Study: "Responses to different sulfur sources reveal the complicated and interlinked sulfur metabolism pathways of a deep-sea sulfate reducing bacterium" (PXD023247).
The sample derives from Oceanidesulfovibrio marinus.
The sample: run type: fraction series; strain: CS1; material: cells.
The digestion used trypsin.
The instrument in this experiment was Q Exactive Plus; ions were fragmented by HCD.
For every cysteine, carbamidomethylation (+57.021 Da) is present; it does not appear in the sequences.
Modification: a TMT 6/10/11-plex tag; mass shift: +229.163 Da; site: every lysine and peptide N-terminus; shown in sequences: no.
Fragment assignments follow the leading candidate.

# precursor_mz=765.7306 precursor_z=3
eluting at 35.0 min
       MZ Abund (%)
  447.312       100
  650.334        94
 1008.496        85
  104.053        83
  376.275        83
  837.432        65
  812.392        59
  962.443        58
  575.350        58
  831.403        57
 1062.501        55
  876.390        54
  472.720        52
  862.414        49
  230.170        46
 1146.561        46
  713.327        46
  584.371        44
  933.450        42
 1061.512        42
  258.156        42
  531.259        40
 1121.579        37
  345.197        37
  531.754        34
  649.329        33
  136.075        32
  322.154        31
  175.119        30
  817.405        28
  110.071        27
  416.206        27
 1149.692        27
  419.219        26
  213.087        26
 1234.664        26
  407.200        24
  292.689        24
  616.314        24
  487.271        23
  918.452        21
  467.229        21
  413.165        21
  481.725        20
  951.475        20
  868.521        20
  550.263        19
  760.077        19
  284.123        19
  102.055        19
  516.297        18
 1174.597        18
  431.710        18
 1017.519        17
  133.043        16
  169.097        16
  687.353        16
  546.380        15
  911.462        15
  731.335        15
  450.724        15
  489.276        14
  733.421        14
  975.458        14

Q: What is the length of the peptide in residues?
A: Number of residues: 20.

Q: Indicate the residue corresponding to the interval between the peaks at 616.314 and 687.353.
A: The match is alanine (A): gap 71.039, residue mass 71.037.

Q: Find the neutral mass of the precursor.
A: 2294.170 Da [(m/z − 1.00728) × 3].

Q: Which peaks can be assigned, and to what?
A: 104.053 imm M | 110.071 imm H | 175.119 y1 | 230.170 tag ion | 345.197 b1 | 419.219 y7²⁺ | 489.276 y4 | 616.314 b4 | 687.353 b5 | 831.403 b7 | 837.432 y7 | 951.475 y8 | 962.443 b8 | 1008.496 y9 | 1061.512 b9 | 1121.579 y10 | 1174.597 b10 | 1234.664 y11

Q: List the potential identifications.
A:
1) N(+0.98)GVDAGSMVLLGNPNHTNVR (confident, 99%)

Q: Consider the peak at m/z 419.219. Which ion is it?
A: mz=419.219; ion=y7²⁺; description=the last 7 residues (PNHTNVR), charge 2+

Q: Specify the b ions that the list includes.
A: b1, b4, b5, b7, b8, b9 and b10.